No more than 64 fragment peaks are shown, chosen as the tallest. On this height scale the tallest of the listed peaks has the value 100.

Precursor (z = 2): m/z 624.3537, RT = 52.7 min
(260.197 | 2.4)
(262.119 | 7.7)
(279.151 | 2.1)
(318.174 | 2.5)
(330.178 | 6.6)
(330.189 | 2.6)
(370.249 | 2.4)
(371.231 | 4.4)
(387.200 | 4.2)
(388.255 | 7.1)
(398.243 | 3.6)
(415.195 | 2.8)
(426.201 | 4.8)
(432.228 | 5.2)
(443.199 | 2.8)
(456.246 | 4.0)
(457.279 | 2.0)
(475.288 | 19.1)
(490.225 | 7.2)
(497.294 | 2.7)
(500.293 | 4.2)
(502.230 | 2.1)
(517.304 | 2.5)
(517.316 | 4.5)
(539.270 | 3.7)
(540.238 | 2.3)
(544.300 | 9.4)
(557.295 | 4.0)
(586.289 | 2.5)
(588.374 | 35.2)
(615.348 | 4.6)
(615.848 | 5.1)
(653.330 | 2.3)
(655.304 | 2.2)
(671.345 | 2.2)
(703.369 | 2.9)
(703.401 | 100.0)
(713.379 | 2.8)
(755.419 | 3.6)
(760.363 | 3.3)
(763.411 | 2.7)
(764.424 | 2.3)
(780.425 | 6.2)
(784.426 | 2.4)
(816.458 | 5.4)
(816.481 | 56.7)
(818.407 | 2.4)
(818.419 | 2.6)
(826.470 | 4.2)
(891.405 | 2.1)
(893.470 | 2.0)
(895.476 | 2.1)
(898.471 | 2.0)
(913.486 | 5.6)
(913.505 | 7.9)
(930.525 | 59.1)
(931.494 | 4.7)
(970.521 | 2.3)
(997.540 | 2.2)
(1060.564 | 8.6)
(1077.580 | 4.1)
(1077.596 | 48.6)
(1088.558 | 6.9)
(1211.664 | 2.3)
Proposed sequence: GIFNIDLSQIK
How sure: 99%
Error: +0.6 ppm; Explained intensity: 71%; Bonds covered: 8 of 10; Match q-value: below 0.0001; Measured neutral mass: 1246.693 Da; Order not shown by the fragments: G1-I2, I10-K11
Fragment matches:
260.197 y2
262.119 internal FN
371.231 y3-NH3
388.255 y3
415.195 b4-NH3
432.228 b4
456.246 internal NIDL
457.279 y4-H2O
475.288 y4
588.374 y5
615.348 prec-H2O²⁺
615.848 prec-NH3²⁺
703.401 y6
755.419 b7-H2O
816.481 y7
913.505 y8-NH3
930.525 y8
1060.564 y9-NH3
1077.596 y9

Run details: This one is from Chryseobacterium nematophagum. Enzyme used for proteolysis: trypsin. Mass spectrometer: timsTOF HT.